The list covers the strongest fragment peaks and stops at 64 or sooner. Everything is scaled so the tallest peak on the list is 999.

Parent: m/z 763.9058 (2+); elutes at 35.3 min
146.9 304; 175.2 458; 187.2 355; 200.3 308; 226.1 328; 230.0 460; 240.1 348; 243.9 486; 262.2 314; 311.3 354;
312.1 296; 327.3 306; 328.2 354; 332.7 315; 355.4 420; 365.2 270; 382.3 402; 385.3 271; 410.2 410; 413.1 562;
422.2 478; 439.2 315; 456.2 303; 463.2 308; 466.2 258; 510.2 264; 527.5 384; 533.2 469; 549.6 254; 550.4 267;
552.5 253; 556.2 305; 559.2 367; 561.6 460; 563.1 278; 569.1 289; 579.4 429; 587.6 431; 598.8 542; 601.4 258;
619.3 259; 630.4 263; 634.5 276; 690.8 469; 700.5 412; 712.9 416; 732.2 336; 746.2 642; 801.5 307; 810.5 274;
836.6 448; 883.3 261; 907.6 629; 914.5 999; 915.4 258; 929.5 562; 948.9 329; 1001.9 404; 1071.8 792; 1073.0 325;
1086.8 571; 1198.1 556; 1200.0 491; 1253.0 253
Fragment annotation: 175.2 -> y1 +R | 700.5 -> y6 | 801.5 -> y7 +T | 929.5 -> y8 +Q | 1071.8 -> y10 +AA | 1200.0 -> y11 +Q | 200.3 -> b2 +QA | 328.2 -> b3 +Q | 456.2 -> b4 +Q | 527.5 -> b5 +A | 385.3 -> y3-NH3 | 510.2 -> b5-NH3 | 810.5 -> b8-NH3 | 1073.0 -> y10 M+1
Likeliest peptide: QAQQAAQTQLGQVR
Confidence: 98%
Calculated monoisotopic mass: 1525.7961 Da
Error: +0.6 ppm
Explained intensity: 22%
Bond coverage: 8 of 13
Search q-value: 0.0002
Source protein: DUF3084 domain-containing protein (DR_2133, Q9RSJ1)
Location: 296-309
Protein's organism: Deinococcus radiodurans
Residues the ladder does not order: Q1-A2, Q9-V13

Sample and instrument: The digesting enzyme was trypsin. Frag. method: HCD. Expect fragment mass errors of up to 0.5 m/z.